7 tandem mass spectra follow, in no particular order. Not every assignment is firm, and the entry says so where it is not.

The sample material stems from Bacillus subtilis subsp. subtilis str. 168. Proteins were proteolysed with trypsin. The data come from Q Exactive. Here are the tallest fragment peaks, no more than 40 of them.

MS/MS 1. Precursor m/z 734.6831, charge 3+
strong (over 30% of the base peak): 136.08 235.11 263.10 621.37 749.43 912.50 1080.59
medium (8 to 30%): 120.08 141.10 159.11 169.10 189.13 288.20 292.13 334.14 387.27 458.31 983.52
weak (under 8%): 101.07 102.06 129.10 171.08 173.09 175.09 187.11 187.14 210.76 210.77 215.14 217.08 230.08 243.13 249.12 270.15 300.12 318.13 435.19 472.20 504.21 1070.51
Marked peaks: 189.13 [y1] | 288.20 [y2] | 387.27 [y3] | 458.31 [y4] | 621.37 [y5] | 749.43 [y6] | 912.50 [y7] | 1080.59 [y9] | 263.10 [b2] | 334.14 [b3] | 435.19 [b4] | 504.21 [b5-H2O] | 235.11 [a2] | 141.10 [int. PA-CO] | 169.10 [int. PA] | 173.09 [int. AT] | 215.14 [int. EL-CO] | 217.08 [int. SE] | 230.08 [int. DN] | 243.13 [int. EL] | 292.13 [int. YQ] | 300.12 [int. TSE-H2O] | 318.13 [int. TSE] | 472.20 [int. LEDN] | 101.07 [immonium Q] | 102.06 [immonium E] | 120.08 [immonium F] | 136.08 [immonium Y]
Putative peptide: DFATSELEDNPAYQYAVVR(me) 90%
Elemental formula: C98H144N24O34; Residues whose order the peaks leave open: D1-F2, S5-N10, P11-A12

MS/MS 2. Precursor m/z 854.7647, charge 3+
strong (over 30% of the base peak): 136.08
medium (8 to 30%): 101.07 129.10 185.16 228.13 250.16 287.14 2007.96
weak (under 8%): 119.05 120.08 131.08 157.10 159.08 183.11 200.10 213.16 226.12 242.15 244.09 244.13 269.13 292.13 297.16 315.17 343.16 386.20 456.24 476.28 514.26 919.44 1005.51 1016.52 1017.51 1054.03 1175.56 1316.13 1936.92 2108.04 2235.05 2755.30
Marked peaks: 1016.52 [y8] | 919.44 [y16++] | 1936.92 [y17] | 2007.96 [y18] | 1054.03 [y19++] | 1175.56 [y22++] | 213.16 [b2] | 456.24 [b5] | 185.16 [a2] | 101.07 [immonium Q]
Putative peptide: VLDGAVAVLDAQSGVEPQTETVWR and a sodium ion in place of a proton (+21.982 Da), position not fixed by the fragments 40% or none of these 60%

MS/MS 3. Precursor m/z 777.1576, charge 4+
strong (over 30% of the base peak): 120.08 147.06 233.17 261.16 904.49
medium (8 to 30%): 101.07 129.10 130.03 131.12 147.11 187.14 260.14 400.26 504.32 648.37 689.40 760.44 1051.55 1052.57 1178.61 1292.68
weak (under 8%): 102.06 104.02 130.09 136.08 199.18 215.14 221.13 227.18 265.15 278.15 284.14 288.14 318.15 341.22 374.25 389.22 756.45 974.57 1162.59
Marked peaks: 147.11 [y1] | 278.15 [y2] | 689.40 [y7] | 760.44 [y8] | 974.57 [y10] | 129.10 [y1-H2O] | 130.09 [y1-NH3] | 260.14 [y2-H2O] | 341.22 [int. LAGV] | 101.07 [immonium Q] | 102.06 [immonium E] | 120.08 [immonium F] | 136.08 [immonium Y]
Putative peptide: KYNHEILTFNDDIQGTGAITLAGVLAAMK picked at isotope +1 55% or none of these 45%

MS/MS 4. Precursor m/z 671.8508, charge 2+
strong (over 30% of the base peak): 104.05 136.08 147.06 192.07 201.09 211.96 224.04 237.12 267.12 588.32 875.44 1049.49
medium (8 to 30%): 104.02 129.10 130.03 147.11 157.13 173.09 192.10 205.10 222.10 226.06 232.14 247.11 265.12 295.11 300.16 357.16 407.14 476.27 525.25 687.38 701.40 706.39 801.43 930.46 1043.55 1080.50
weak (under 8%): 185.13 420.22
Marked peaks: 232.14 [y2] | 687.38 [y6] | 801.43 [y7] | 930.46 [y8] | 1043.55 [y9] | 201.09 [b2] | 300.16 [b3] | 173.09 [a2]
Putative peptide: AEVLENLNLN(deam)GR 85% or AEVLENLN(deam)LNGR 15%
Elemental formula: C56H95N17O21; Residues whose order the peaks leave open: A1-E2, L7-N10, G11-R12

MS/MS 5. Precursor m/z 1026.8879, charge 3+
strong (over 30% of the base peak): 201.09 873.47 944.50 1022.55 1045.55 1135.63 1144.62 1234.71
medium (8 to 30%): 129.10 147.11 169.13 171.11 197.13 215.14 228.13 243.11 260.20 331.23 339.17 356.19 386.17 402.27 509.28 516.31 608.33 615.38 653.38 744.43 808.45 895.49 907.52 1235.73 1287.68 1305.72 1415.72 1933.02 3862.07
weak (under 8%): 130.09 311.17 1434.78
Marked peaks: 147.11 [y1] | 260.20 [y2] | 744.43 [y6] | 873.47 [y7] | 215.14 [b2] | 1305.72 [b10] | 653.38 [b10++] | 129.10 [y1-H2O] | 130.09 [y1-NH3] | 197.13 [b2-H2O]
Putative peptide: TLFQKYKRPE(me)DYLAVPLEELQQDIK 20% or TLFQKYKR(me)PEDYLAVPLEELQQDIK 15% or none of these 65%

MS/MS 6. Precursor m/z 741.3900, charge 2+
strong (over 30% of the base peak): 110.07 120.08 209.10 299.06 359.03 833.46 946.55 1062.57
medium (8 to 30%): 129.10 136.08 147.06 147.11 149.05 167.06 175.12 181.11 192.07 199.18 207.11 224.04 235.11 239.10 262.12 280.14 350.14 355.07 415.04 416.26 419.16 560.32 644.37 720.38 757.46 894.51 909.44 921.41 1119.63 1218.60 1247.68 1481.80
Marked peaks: 147.11 [y1] | 720.38 [y6] | 833.46 [y7] | 946.55 [y8] | 1247.68 [y11] | 235.11 [b2] | 350.14 [b3] | 129.10 [y1-H2O] | 419.16 [b4-H2O] | 207.11 [a2] | 120.08 [immonium F]
Putative peptide: FSDSVLLTDE(me)TIK 60% or FSDSVLLTD(me)ETIK 25% or none of these 15%

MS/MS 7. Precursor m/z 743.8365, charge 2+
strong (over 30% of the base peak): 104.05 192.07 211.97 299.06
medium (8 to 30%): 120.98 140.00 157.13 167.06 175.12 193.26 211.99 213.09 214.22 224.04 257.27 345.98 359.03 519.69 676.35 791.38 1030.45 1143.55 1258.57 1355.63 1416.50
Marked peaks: 175.12 [y1] | 676.35 [y6] | 791.38 [y7] | 1030.45 [y10] | 1143.55 [y11] | 1258.57 [y12] | 1355.63 [y13] | 104.05 [immonium M]
Putative peptide: MPDLN(-nh3)AADVEAAMR 70% or none of these 30%